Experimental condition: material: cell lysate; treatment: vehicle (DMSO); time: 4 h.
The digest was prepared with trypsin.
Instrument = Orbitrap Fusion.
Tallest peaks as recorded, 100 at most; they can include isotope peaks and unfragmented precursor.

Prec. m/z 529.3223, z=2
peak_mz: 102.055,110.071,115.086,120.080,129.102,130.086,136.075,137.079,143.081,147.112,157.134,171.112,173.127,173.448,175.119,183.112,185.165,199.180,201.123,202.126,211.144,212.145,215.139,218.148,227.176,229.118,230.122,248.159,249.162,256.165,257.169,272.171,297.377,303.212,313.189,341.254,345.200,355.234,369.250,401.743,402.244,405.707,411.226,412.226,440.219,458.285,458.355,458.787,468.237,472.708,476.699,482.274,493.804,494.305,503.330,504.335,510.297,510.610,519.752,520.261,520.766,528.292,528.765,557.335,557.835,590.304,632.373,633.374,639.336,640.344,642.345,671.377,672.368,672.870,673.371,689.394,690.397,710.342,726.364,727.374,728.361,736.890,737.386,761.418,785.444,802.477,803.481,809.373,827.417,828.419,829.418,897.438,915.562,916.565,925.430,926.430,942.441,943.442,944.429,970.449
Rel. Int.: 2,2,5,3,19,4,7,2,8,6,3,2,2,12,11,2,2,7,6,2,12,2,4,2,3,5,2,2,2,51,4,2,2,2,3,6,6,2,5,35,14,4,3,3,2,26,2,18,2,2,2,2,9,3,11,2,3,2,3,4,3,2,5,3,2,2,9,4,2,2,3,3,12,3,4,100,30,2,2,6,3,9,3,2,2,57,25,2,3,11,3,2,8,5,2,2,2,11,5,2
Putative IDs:
* AAIIGESIKR [0.99]
PTMs: none; Molecular formula: C46H84N14O14; Monoisotopic mass: 1056.6291 Da; Bond coverage: 9 of 9; Precursor neutral mass: 1056.630 Da
Labelled peaks: y1 (175.119); y2 (303.212); y4 (503.330); y5 (632.373); y6 (689.394); y6(2+) (345.200); y7 (802.477); y7(2+) (401.743); y8 (915.562); y8(2+) (458.285); y9(2+) (493.804); b2 (143.081); b3 (256.165); b4 (369.250); b7 (642.345); y6-H2O (671.377); y6-NH3 (672.368); y7-NH3 (785.444); a2 (115.086); a4 (341.254); internal IG (171.112); internal SI-CO (173.127); internal SI-H2O (183.112); internal II-CO (199.180); internal SI (201.123); internal II (227.176); internal AIIG (355.234); immonium E (102.055); internal SI+i (202.126); b3+i (257.169); y7(2+)+i (402.244); y8(2+)+i (458.787); y9(2+)+i (494.305); y4+i (504.335); y5+i (633.374); y6-NH3+i (673.371); y6+i (690.397); y7+i (803.481); y8+i (916.565)